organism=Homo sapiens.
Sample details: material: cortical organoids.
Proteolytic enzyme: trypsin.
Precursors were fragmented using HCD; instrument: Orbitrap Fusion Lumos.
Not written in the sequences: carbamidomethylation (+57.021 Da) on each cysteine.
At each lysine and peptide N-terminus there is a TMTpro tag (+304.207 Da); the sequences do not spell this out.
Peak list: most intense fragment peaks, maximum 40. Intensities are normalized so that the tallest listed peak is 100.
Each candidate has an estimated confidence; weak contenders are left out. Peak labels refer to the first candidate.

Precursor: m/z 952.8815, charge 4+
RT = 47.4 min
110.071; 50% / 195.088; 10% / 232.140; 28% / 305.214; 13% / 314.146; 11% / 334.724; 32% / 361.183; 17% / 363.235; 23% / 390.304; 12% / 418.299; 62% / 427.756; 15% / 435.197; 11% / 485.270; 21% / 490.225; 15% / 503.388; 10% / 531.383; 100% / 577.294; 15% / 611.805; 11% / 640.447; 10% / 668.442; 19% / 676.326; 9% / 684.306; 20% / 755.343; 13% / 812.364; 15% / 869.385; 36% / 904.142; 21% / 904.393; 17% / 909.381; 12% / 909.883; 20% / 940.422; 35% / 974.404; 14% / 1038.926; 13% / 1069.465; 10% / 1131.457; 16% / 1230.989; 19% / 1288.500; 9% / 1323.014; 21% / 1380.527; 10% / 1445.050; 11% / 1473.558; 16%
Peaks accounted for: 110.071 Imm-H, 195.088 int. HG, 232.140 y2, 305.214 intact tag, 314.146 y5^2, 334.724 b3^2, 361.183 y3, 363.235 b4^2, 390.304 a1, 418.299 b1, 427.756 b5^2, 435.197 y9^2, 485.270 b6^2, 490.225 y4, 503.388 a2, 531.383 b2, 577.294 b8-H3PO4^2, 640.447 a3, 668.442 b3, 684.306 y6, 755.343 y7, 812.364 y8, 869.385 y9, 909.381 y19^2, 909.883 y19^2 iso1, 940.422 y10, 1069.465 y11, 1131.457 b17^2
Top hit: LIHGEDS[Phospho]DS[Phospho]EGEEEGRGSSGCSEAGGAGHEEGR
Reliability: very likely
Alternatives: LIHGEDS[Phospho]DSEGEEEGRGSSGCS[Phospho]EAGGAGHEEGR (long shot)
Positional isomers that this scan does not fully resolve.
Calculated mass: 3807.4914 Da
Bonds covered: 18 of 32
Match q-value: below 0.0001
Measured neutral mass: 3807.497 Da
Order not shown by the fragments: S7-E14, G15-G17, S18-S22, G32-R33